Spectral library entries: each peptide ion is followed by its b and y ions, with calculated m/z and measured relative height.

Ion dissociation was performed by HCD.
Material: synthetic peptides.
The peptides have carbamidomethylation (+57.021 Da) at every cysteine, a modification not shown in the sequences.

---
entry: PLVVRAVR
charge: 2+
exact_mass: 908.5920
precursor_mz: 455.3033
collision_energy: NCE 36
mass: [175.119, 211.144, 274.187, 300.701, 310.213, 345.224, 350.235, 406.777, 565.382, 600.394, 636.419, 699.462, 735.488, 812.547]
relInt: [1.000, 0.390, 0.280, 0.020, 0.070, 0.100, 0.070, 0.080, 0.070, 0.050, 0.070, 0.060, 0.070, 0.030]
assignment: ["y1", "b2", "y2", "y5(2+)", "b3", "y3", "y6(2+)", "y7(2+)", "b5", "y5", "b6", "y6", "b7", "y7"]

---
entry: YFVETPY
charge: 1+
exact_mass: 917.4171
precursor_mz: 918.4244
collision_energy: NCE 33
mass: [182.081, 279.134, 311.139, 380.182, 410.207, 539.250, 640.298, 737.350]
relInt: [0.040, 1.000, 0.940, 0.250, 0.240, 0.090, 0.060, 0.020]
assignment: ["y1", "y2", "b2", "y3", "b3", "b4", "b5", "b6"]

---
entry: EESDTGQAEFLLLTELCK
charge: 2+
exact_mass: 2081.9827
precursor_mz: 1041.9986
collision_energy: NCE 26
mass: [147.113, 259.092, 307.143, 346.124, 420.228, 461.151, 549.270, 562.199, 619.221, 650.318, 732.892, 747.279, 761.403, 763.402, 811.927, 818.316, 869.440, 876.486, 912.956, 947.359, 977.477, 989.570, 1094.427, 1136.638, 1207.511, 1265.681, 1320.595, 1336.718, 1433.679, 1464.777, 1521.798, 1534.727, 1622.846, 1737.873, 1824.905]
relInt: [0.090, 0.110, 0.350, 0.050, 0.310, 0.120, 0.440, 0.210, 0.110, 1.000, 0.010, 0.270, 0.010, 0.960, 0.050, 0.280, 0.020, 0.770, 0.180, 0.190, 0.020, 0.460, 0.110, 0.570, 0.160, 0.570, 0.140, 0.660, 0.070, 0.130, 0.280, 0.020, 0.080, 0.020, 0.020]
assignment: ["y1", "b2", "y2", "b3", "y3", "b4", "y4", "b5", "b6", "y5", "y12(2+)", "b7", "y13(2+)", "y6", "y14(2+)", "b8", "y15(2+)", "y7", "y16(2+)", "b9", "y17(2+)", "y8", "b10", "y9", "b11", "y10", "b12", "y11", "b13", "y12", "y13", "b14", "y14", "y15", "y16"]

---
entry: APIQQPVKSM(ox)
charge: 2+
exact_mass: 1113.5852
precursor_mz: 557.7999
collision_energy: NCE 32
mass: [166.053, 169.097, 253.085, 282.181, 289.154, 381.180, 410.240, 417.213, 473.755, 475.277, 480.249, 522.281, 538.298, 577.301, 635.351, 705.360, 734.420, 833.419, 862.515, 946.503]
relInt: [0.150, 0.460, 0.250, 0.140, 0.040, 0.370, 0.210, 0.030, 0.010, 0.010, 0.050, 0.330, 0.200, 1.000, 0.010, 0.090, 0.060, 0.140, 0.020, 0.120]
assignment: ["y1", "b2", "y2", "b3", "y5(2+)", "y3", "b4", "y7(2+)", "y8(2+)", "b9(2+)", "y4", "y9(2+)", "b5", "y5", "b6", "y6", "b7", "y7", "b8", "y8"]

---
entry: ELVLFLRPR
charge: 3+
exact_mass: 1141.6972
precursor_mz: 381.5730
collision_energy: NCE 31
mass: [175.119, 243.134, 271.182, 272.172, 344.716, 401.258, 428.273, 450.793, 507.335, 541.357, 688.425, 801.509]
relInt: [0.050, 0.020, 0.090, 0.090, 0.530, 1.000, 0.010, 0.680, 0.040, 0.060, 0.080, 0.020]
assignment: ["y1", "b2", "y4(2+)", "y2", "y5(2+)", "y6(2+)", "y3", "y7(2+)", "y8(2+)", "y4", "y5", "y6"]